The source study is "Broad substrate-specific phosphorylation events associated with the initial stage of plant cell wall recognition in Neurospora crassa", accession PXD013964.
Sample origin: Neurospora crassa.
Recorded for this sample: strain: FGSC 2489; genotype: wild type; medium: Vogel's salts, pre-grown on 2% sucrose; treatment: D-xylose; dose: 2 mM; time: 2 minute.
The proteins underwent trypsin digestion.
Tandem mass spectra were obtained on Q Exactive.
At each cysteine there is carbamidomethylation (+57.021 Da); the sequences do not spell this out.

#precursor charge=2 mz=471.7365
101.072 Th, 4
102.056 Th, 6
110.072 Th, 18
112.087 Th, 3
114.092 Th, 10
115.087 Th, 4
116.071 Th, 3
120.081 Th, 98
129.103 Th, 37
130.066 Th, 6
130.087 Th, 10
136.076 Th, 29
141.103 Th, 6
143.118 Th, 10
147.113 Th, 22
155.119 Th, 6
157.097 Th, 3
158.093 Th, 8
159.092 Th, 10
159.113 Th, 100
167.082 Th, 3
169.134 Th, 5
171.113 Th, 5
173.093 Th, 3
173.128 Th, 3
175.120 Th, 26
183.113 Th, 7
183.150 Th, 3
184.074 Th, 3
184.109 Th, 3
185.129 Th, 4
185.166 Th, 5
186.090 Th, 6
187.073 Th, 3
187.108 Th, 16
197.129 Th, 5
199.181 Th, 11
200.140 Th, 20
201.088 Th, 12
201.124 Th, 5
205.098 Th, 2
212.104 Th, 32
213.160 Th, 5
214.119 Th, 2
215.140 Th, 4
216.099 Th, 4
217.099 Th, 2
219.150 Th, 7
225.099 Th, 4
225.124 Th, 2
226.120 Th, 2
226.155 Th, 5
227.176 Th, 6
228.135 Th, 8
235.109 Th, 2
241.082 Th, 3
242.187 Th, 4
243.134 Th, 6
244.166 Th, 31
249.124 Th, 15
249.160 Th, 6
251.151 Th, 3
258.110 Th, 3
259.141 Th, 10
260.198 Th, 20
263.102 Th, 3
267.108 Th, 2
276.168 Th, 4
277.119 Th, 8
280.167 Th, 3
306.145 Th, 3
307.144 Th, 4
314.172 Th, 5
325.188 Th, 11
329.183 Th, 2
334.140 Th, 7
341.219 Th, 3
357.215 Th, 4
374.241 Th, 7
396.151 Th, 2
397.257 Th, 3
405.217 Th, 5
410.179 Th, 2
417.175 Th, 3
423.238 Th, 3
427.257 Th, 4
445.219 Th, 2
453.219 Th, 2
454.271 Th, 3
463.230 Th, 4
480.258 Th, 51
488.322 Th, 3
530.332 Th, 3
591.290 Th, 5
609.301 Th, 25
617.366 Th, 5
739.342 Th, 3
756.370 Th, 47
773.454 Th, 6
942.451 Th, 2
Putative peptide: SVFEGFTR
Assignment confidence: 99%
Chemical formula: C43H63N11O13; Monoisotopic mass: 941.4607 Da; Bond coverage: 6 of 7; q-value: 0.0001; Organism: Neurospora crassa
Labelled peaks: 102.056 (immonium E), 112.087 (immonium R-NH3), 120.081 (immonium F), 158.093 (y1-NH3+), 159.113 (a2+), 175.120 (y1+), 187.073 (int EG), 187.108 (b2+), 205.098 (int GF), 249.124 (int FT), 259.141 (y2-NH3+), 276.168 (y2+), 277.119 (int FE), 306.145 (int GFT), 334.140 (int FEG), 423.238 (y3+), 463.230 (p-NH3++), 480.258 (y4+), 591.290 (y5-H2O+), 609.301 (y5+), 739.342 (y6-NH3+), 756.370 (y6+)